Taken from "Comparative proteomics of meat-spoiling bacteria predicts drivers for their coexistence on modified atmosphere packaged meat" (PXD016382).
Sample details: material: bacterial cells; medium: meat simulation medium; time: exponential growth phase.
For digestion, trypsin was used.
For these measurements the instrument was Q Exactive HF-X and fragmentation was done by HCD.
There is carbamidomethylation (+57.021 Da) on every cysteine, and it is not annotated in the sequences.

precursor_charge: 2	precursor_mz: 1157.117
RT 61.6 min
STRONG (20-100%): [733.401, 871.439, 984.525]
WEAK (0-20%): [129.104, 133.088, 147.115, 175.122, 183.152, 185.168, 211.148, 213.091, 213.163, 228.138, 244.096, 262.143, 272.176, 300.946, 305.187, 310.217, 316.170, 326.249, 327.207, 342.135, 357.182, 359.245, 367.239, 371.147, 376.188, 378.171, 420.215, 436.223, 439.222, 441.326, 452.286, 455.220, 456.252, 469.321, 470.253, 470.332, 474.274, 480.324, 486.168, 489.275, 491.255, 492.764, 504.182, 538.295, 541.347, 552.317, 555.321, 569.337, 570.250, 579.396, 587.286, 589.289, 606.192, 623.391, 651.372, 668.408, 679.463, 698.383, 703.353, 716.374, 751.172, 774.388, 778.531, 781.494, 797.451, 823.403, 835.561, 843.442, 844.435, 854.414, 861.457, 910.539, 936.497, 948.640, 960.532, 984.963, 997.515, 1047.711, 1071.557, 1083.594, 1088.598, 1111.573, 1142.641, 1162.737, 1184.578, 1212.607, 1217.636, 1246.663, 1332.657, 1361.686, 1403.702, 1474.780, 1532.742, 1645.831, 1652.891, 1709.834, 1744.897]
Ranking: {"IVNELVLEADEQVQPFLNDK": "very strong"}
Modified residues: none; Monoisotopic mass: 2312.1900 Da; Share of listed intensity explained: 32%; Cleavages seen: 17 of 19; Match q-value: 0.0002; Neutral mass: 2312.219 Da
Assigned peaks: 147.115 = y1 +K | 262.143 = y2 +D | 376.188 = y3 +N | 489.275 = y4 +L | 733.401 = y6 +PF | 861.457 = y7 +Q | 960.532 = y8 +V | 1088.598 = y9 +Q | 1217.636 = y10 +E | 1332.657 = y11 +D | 1403.702 = y12 +A | 1532.742 = y13 +E | 1645.831 = y14 +L | 1744.897 = y15 +V | 213.163 = b2 +IV | 327.207 = b3 +N | 456.252 = b4 +E | 569.337 = b5 +L | 668.408 = b6 +V | 781.494 = b7 +L | 910.539 = b8 +E | 129.104 = y1-H2O | 716.374 = y6-NH3 | 843.442 = y7-H2O | 844.435 = y7-NH3 | 1071.557 = y9-NH3 | 439.222 = b4-NH3 | 185.168 = a2 | 326.249 = int. LVL | 357.182 = int. NEL